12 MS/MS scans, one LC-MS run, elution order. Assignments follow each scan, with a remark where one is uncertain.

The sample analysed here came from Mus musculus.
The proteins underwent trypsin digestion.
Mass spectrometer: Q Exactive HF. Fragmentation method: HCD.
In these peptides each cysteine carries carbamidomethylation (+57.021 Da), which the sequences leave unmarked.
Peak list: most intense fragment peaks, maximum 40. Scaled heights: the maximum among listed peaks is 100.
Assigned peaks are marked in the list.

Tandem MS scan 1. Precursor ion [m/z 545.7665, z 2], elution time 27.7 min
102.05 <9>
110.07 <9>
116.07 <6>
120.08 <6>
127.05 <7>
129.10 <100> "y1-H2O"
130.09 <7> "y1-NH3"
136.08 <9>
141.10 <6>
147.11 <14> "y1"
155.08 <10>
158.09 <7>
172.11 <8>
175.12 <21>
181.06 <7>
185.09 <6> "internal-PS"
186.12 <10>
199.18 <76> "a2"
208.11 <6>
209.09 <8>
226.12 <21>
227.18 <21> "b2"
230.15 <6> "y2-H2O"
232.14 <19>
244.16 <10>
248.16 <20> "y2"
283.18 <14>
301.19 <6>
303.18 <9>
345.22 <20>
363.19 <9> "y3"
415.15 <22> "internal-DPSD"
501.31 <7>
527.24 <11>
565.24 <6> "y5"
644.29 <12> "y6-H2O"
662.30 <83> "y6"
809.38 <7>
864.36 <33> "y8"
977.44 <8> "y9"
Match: ILSDPSDDTK - 99%
Molecular formula: C45H75N11O20; Calculated monoisotopic mass: 1089.5190 Da

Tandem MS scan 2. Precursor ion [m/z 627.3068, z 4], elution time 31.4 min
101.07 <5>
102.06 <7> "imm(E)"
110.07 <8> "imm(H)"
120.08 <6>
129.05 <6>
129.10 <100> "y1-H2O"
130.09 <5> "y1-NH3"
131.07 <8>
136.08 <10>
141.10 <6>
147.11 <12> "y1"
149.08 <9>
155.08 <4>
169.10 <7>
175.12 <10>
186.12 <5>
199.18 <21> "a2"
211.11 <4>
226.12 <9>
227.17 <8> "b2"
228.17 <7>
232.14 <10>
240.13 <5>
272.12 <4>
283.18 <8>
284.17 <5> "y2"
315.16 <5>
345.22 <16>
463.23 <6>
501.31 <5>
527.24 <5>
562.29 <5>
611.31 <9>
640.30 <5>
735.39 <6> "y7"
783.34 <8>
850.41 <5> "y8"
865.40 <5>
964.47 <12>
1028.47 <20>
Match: LLESEKGDTVSPAAEEDSGGHIHK - 60%

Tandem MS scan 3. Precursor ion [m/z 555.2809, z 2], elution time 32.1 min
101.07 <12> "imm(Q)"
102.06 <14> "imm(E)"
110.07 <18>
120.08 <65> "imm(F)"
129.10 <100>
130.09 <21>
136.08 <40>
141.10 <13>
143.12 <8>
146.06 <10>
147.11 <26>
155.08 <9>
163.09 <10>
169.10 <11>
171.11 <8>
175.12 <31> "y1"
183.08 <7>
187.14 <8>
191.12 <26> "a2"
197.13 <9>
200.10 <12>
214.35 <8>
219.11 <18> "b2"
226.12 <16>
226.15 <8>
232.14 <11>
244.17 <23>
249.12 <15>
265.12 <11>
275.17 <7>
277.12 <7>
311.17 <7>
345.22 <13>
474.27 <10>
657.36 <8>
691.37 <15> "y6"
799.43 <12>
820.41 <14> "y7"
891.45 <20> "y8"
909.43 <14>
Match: AFAESSTLQR - 90%
Molecular formula: C47H76N14O17; Calculated monoisotopic mass: 1108.5513 Da; Organism: Mus musculus

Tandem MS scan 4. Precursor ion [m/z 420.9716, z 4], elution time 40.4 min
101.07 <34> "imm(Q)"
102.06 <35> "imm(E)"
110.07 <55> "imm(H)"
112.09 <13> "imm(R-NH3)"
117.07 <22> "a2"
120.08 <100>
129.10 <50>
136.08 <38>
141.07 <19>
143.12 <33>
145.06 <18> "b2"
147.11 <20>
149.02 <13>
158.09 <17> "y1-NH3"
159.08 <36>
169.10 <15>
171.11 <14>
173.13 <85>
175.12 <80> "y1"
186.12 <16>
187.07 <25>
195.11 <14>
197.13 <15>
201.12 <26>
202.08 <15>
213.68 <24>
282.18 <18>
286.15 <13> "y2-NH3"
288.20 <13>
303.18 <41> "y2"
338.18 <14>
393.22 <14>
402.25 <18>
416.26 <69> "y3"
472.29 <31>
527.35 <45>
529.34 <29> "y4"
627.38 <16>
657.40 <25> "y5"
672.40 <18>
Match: SGEEHDKLQQLLQR - 90%
Molecular formula: C70H117N23O25; Calculated monoisotopic mass: 1679.8591 Da; Organism: Mus musculus

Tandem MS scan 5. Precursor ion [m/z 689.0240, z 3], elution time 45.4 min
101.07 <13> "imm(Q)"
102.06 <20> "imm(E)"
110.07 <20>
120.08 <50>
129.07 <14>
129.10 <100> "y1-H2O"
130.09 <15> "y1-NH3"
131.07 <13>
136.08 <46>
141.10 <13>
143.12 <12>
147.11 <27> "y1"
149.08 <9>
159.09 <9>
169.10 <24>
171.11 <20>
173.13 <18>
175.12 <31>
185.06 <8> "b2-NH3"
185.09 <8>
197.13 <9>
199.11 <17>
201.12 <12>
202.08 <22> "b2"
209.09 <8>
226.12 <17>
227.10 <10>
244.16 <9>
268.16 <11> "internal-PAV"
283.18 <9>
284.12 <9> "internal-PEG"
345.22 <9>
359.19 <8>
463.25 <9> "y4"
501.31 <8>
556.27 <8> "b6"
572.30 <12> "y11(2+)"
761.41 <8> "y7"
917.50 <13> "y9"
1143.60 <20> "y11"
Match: NSSPAVPAPTPEGVQAVNTTK - 90%
Molecular formula: C88H145N25O32; Calculated monoisotopic mass: 2064.0487 Da; Organism: Mus musculus

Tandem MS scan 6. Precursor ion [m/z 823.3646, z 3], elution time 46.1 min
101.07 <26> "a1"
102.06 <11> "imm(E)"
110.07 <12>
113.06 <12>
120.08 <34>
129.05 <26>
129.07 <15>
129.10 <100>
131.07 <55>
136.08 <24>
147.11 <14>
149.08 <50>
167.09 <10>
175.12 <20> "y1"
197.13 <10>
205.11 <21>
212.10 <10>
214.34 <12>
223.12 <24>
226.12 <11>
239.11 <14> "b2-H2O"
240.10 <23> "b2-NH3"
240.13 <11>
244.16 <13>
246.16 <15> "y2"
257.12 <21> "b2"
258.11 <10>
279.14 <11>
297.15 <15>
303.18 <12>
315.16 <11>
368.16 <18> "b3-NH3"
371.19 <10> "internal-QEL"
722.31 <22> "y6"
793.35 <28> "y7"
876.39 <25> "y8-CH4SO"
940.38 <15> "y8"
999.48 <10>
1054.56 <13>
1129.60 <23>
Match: QQQQMEQEKQELM[+15.9949]ASMEEAR - 90%
Molecular formula: C97H162N30O39S3; Calculated monoisotopic mass: 2467.0778 Da; Organism: Mus musculus

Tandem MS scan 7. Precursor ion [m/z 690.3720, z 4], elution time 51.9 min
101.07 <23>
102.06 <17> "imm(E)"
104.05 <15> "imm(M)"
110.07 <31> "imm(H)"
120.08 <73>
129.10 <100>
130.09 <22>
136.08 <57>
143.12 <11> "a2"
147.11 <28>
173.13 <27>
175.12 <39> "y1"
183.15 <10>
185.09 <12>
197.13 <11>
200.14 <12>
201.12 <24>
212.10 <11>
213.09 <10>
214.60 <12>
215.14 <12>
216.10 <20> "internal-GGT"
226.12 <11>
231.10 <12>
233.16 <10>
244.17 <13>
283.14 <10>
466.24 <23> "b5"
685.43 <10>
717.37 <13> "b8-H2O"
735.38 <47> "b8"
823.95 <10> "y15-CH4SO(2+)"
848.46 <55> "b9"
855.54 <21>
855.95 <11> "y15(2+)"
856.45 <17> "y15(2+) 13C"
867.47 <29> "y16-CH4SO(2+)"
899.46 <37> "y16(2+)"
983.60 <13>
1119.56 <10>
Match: AVAHSPTALISGGTDTHLVIRPLM[+15.9949]ER - 60%

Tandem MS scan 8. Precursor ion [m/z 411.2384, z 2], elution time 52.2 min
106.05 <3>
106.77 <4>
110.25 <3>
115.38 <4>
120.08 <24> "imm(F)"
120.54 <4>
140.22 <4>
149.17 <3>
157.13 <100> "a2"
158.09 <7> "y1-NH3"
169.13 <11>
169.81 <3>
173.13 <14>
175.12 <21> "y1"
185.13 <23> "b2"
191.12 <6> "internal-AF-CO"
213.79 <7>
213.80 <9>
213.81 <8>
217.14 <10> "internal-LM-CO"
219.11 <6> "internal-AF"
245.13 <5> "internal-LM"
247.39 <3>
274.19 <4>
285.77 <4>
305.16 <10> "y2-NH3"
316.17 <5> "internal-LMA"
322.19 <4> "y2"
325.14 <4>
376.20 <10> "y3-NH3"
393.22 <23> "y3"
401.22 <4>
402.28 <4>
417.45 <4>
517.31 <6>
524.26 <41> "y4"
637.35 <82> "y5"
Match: AILMAFR - 99%
Molecular formula: C38H64N10O8S; Calculated monoisotopic mass: 820.4629 Da; Organism: Mus musculus

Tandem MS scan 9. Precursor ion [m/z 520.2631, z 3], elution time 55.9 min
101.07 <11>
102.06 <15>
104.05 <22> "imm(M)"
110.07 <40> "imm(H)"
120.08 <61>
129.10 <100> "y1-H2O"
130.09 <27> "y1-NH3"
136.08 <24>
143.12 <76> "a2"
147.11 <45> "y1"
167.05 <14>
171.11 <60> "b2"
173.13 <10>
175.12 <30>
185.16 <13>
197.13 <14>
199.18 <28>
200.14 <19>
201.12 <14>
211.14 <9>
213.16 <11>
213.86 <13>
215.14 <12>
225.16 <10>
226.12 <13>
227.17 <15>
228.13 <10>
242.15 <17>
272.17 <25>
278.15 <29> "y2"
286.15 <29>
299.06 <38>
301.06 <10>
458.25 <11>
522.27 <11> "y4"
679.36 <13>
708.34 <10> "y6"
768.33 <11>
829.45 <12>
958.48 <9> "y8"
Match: GLVPSM[+15.9949]HLADIMMK - 90%
Molecular formula: C67H115N17O19S3; Calculated monoisotopic mass: 1557.7717 Da; Organism: Mus musculus

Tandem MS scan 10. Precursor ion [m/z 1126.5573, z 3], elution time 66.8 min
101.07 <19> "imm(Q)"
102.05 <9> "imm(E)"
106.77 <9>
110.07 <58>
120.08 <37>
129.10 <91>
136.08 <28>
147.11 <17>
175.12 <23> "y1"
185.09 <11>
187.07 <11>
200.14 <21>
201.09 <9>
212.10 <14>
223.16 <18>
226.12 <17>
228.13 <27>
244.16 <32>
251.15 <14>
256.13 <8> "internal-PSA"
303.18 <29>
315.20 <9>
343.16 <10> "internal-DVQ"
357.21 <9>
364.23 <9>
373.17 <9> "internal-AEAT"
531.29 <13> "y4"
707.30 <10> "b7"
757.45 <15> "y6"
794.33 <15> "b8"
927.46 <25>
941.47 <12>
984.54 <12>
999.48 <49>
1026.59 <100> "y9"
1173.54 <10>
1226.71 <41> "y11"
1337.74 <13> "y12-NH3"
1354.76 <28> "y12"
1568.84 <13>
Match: M[+15.9949]KGSASESPSASVAEATTTDVQVTPTALLQLDR - 90%
Molecular formula: C140H237N39O55S; Calculated monoisotopic mass: 3376.6668 Da; Organism: Mus musculus

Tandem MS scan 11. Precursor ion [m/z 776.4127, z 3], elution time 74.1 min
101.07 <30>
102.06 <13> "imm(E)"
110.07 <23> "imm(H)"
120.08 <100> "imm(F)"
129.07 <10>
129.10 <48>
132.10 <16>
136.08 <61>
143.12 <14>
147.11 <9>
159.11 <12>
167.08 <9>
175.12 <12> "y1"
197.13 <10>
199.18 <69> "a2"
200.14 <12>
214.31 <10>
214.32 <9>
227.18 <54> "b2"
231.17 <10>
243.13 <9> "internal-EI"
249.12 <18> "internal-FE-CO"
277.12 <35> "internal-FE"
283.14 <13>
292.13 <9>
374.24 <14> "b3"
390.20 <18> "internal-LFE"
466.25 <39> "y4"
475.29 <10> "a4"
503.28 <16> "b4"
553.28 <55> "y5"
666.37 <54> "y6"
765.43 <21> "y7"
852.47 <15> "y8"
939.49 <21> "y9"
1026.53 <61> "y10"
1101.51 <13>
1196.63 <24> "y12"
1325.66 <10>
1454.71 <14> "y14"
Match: LLFEIGTVEEGISSSVISPHGR - 99%
Molecular formula: C103H167N27O34; Calculated monoisotopic mass: 2326.2169 Da; Organism: Mus musculus

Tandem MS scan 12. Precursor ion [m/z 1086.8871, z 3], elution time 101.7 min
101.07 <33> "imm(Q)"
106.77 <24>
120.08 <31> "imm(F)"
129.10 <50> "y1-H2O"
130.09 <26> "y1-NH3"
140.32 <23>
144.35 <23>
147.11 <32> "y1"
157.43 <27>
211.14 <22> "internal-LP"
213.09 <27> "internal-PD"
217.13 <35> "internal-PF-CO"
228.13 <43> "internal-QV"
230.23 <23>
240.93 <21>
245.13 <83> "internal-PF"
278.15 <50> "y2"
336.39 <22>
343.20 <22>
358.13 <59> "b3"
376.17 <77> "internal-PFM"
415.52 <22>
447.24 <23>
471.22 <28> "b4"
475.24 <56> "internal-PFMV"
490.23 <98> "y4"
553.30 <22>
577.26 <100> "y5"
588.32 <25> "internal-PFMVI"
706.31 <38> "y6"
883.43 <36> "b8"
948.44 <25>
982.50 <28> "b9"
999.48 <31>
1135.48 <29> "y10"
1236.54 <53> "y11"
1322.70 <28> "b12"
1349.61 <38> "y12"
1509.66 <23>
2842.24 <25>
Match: NDQLANQVVVQLLPFMVITSNDIESPDMK - 90%
Molecular formula: C142H232N36O47S2; Calculated monoisotopic mass: 3257.6312 Da; Organism: Mus musculus